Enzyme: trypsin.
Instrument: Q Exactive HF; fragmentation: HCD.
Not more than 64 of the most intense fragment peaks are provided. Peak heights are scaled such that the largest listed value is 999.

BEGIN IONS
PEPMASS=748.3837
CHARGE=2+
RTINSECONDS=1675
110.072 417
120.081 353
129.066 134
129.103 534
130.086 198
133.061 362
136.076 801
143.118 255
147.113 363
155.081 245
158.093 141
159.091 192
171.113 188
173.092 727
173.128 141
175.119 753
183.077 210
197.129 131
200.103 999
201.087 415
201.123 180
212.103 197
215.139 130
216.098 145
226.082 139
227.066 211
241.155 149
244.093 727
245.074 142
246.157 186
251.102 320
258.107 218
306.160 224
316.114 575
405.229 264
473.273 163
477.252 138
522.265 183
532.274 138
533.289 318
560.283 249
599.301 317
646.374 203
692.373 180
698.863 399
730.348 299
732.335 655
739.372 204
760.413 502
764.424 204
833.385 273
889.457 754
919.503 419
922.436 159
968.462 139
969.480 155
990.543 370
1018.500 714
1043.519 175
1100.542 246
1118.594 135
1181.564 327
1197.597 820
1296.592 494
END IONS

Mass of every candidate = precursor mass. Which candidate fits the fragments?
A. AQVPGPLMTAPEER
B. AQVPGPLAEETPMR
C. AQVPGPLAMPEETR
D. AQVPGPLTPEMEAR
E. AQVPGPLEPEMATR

Answer: D

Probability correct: 0.99
Assignments: 158.093 is y1-NH3; 175.119 is y1; 183.077 is b2-NH3; 200.103 is b2; 246.157 is y2; 522.265 is y9++; 599.301 is y11++; 732.335 is y6; 739.372 is p-H2O++; 764.424 is b8; 833.385 is y7; 1043.519 is y9; 1100.542 is y10; 1197.597 is y11
Looks chimeric with: AEDYEENLQVMR, 2+, precursor 748.84. Ions: 201.087 is b2; 306.160 is y2; 316.114 is b3; 405.229 is y3; 533.289 is y4; 646.374 is y5; 760.413 is y6; 889.457 is y7; 1018.500 is y8; 1181.564 is y9; 1296.592 is y10